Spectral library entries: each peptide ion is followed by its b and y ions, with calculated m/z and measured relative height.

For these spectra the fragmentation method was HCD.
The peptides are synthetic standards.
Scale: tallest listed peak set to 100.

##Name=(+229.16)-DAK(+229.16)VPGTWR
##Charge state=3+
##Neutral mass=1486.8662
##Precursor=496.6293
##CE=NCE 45
872.561 | 5.0 [b4]
773.492 | 9.0 [b3]
657.385 | 6.0 [b8(2+)]
616.320 | 61.0 [y5]
572.345 | 17.0 [y8(2+)]
564.345 | 5.0 [b7(2+)]
536.827 | 2.0 [y7(2+)]
519.267 | 10.0 [y4]
513.821 | 33.0 [b6(2+)]
485.310 | 6.0 [b5(2+)]
462.246 | 7.0 [y3]
436.784 | 46.0 [b4(2+)]
416.234 | 27.0 [b2]
387.250 | 61.0 [b3(2+)]
361.198 | 14.0 [y2]
345.197 | 53.0 [b1]
260.137 | 15.0 [y4(2+)]
175.119 | 100.0 [y1]

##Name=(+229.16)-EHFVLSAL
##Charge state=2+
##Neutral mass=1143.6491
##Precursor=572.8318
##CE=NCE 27
1013.562 | 2.1 [b7]
942.525 | 5.3 [b6]
855.493 | 21.3 [b5]
742.409 | 42.6 [b4]
643.340 | 20.2 [b3]
507.285 | 21.3 [b7(2+)]
502.324 | 1.1 [y5]
496.272 | 16.0 [b2]
471.766 | 55.3 [b6(2+)]
428.250 | 83.0 [b5(2+)]
403.255 | 10.6 [y4]
371.708 | 100.0 [b4(2+)]
359.213 | 2.1 [b1]
290.171 | 12.8 [y3]
203.139 | 16.0 [y2]
132.102 | 7.4 [y1]

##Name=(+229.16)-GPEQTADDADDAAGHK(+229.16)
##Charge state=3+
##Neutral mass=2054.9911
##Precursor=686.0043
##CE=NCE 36
1543.671 | 14.0 [b14]
1486.650 | 9.0 [b13]
1415.612 | 11.0 [b12]
1344.575 | 28.0 [b11]
1243.575 | 6.0 [y10]
1229.548 | 16.0 [b10]
1128.548 | 6.0 [y9]
1114.521 | 10.0 [b9]
1043.484 | 42.0 [b8]
1013.521 | 7.0 [y8]
942.484 | 26.0 [y7]
928.457 | 34.0 [b7]
840.869 | 3.0 [b15(2+)]
827.457 | 16.0 [y6]
813.430 | 55.0 [b6]
742.393 | 37.0 [b5]
712.430 | 22.0 [y5]
708.334 | 3.0 [y12(2+)]
570.356 | 100.0 [y3]
564.778 | 3.0 [y9(2+)]
513.335 | 26.0 [y2]
507.264 | 15.0 [y8(2+)]
471.746 | 8.0 [y7(2+)]
414.232 | 20.0 [y6(2+)]
376.276 | 86.0 [y1]
356.719 | 27.0 [y5(2+)]
321.200 | 28.0 [y4(2+)]
287.192 | 11.0 [b1]
285.682 | 48.0 [y3(2+)]
257.171 | 60.0 [y2(2+)]

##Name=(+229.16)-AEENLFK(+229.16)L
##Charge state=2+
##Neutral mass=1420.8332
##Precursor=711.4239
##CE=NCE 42
1121.640 | 6.0 [y7]
992.598 | 9.0 [y6]
933.488 | 30.0 [b6]
863.555 | 13.0 [y5]
786.419 | 59.0 [b5]
749.512 | 15.0 [y4]
673.335 | 100.0 [b4]
645.877 | 11.0 [b7(2+)]
636.428 | 40.0 [y3]
559.292 | 46.0 [b3]
489.360 | 44.0 [y2]
430.250 | 52.0 [b2]
301.207 | 41.0 [b1]

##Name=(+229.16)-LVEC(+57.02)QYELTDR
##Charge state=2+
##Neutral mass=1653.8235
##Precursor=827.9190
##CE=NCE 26
1480.719 | 63.0 [b10]
1365.692 | 6.0 [b9]
1312.584 | 47.0 [y10]
1264.645 | 17.0 [b8]
1213.515 | 31.0 [y9]
1151.560 | 41.0 [b7]
1084.473 | 26.0 [y8]
1022.518 | 14.0 [b6]
924.442 | 5.0 [y7]
859.455 | 21.0 [b5]
796.384 | 9.0 [y6]
731.396 | 8.0 [b4]
633.320 | 5.0 [y5]
571.365 | 29.0 [b3]
504.278 | 30.0 [y4]
442.323 | 36.0 [b2]
391.194 | 6.0 [y3]
343.254 | 55.0 [b1]
290.146 | 4.0 [y2]
175.119 | 100.0 [y1]

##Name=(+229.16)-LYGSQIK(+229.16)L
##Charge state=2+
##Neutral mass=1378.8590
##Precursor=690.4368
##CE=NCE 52
778.430 | 10.0 [b5]
650.371 | 21.0 [b4]
602.444 | 5.0 [y3]
563.339 | 23.0 [b3]
506.318 | 24.0 [b2]
489.360 | 22.0 [y2]
343.254 | 100.0 [b1]

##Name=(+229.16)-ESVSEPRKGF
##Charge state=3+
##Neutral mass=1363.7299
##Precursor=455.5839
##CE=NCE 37
820.431 | 35.0 [y7]
761.388 | 10.0 [b5]
733.399 | 16.0 [y6]
632.345 | 29.0 [b4]
604.357 | 100.0 [y5]
545.313 | 43.0 [b3]
446.245 | 83.0 [b2]
359.213 | 22.0 [b1]
351.203 | 5.0 [y3]
302.682 | 16.0 [y5(2+)]
254.156 | 13.0 [y4(2+)]
166.086 | 24.0 [y1]

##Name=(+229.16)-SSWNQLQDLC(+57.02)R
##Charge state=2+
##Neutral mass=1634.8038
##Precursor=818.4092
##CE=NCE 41
1319.616 | 6.0 [y10]
1232.584 | 7.0 [y9]
1188.585 | 15.0 [b8]
1073.558 | 4.0 [b7]
1046.505 | 11.0 [y8]
945.499 | 11.0 [b6]
932.462 | 5.0 [y7]
832.415 | 54.0 [b5]
804.403 | 32.0 [y6]
704.357 | 56.0 [b4]
691.319 | 7.0 [y5]
590.314 | 29.0 [b3]
563.261 | 15.0 [y4]
448.234 | 100.0 [y3]
404.234 | 53.0 [b2]
335.150 | 17.0 [y2]
317.202 | 42.0 [b1]
175.119 | 76.0 [y1]

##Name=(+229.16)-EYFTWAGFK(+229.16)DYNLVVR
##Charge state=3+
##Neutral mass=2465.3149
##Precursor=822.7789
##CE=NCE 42
1510.858 | 5.0 [y11]
1439.821 | 7.0 [y10]
1231.599 | 3.0 [b8]
1084.530 | 9.0 [b7]
1047.541 | 2.0 [b13(2+)]
1027.509 | 11.0 [b6]
990.998 | 20.0 [b12(2+)]
956.472 | 16.0 [b5]
933.977 | 3.0 [b11(2+)]
899.496 | 6.0 [y13(2+)]
878.473 | 13.0 [y7]
852.445 | 21.0 [b10(2+)]
848.972 | 5.0 [y12(2+)]
794.932 | 4.0 [b9(2+)]
770.392 | 50.0 [b4]
763.446 | 79.0 [y6]
755.933 | 6.0 [y11(2+)]
720.414 | 9.0 [y10(2+)]
691.903 | 4.0 [y9(2+)]
669.345 | 46.0 [b3]
618.369 | 5.0 [y8(2+)]
600.383 | 10.0 [y5]
522.276 | 64.0 [b2]
486.340 | 12.0 [y4]
373.256 | 11.0 [y3]
359.213 | 100.0 [b1]
274.187 | 17.0 [y2]
175.119 | 89.0 [y1]

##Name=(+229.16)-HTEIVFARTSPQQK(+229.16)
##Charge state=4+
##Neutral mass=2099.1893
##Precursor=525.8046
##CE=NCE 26
816.967 | 2.0 [y12(2+)]
809.472 | 6.0 [b5]
798.938 | 8.0 [b12(2+)]
752.446 | 16.0 [y11(2+)]
710.403 | 23.0 [b4]
695.904 | 49.0 [y10(2+)]
686.383 | 16.0 [b10(2+)]
646.370 | 100.0 [y9(2+)]
642.867 | 1.0 [b9(2+)]
632.393 | 2.0 [y3]
597.319 | 29.0 [b3]
592.343 | 1.0 [b8(2+)]
575.648 | 1.0 [b13(3+)]
572.835 | 22.0 [y8(2+)]
537.317 | 4.0 [y7(2+)]
532.961 | 7.0 [b12(3+)]
514.292 | 1.0 [b7(2+)]
504.334 | 25.0 [y2]
478.774 | 2.0 [b6(2+)]
468.277 | 3.0 [b2]
464.272 | 3.0 [y10(3+)]
457.924 | 6.0 [b10(3+)]
431.249 | 3.0 [y9(3+)]
405.240 | 18.0 [b5(2+)]
376.276 | 19.0 [y1]
367.229 | 6.0 [b1]
365.226 | 7.0 [y4(2+)]
355.705 | 44.0 [b4(2+)]
299.163 | 28.0 [b3(2+)]
252.671 | 2.0 [y2(2+)]
234.642 | 2.0 [b2(2+)]